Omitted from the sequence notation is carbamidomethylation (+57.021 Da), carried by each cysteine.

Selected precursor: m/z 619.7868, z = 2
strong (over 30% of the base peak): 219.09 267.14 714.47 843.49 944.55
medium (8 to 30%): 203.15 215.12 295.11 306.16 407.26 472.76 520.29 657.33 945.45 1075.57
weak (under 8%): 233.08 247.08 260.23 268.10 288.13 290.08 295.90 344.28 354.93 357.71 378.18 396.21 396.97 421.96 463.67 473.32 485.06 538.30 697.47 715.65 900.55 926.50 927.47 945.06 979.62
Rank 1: YMTEGHLTMR
Assignment confidence: 99%
Other possibilities: none
Theoretical neutral mass: 1237.5584 Da; Intensity explained: 70%; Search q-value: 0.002; From protein: Dual specificity tyrosine-phosphorylation-regulated kinase 1A (DYRK1A, Q13627); Protein positions: 731-740; Taxon: Homo sapiens; Precursor neutral mass: 1237.559 Da; Peptide ends: one end was not made by the enzyme; Residues the ladder does not order: M9-R10
Peak labels: y2 +MR (306.16) | y3 +T (407.26) | y4 +L (520.29) | y5 +H (657.33) | y6 +G (714.47) | y6 2+ (357.71) | y7 +E (843.49) | y8 +T (944.55) | y8 2+ (472.76) | y9 +M (1075.57) | y9 2+ (538.30) | b2 +YM (295.11) | b3 +T (396.21) | y2-H2O (288.13) | y6-NH3 (697.47) | y8-H2O (926.50) | b3-H2O (378.18) | a2 (267.14) | y6 iso1 (715.65)

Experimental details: Sample source (organism): Homo sapiens. The protease here was trypsin. Fragmentation type: HCD. Low-resolution MS/MS; allow 0.5 m/z on fragment masses.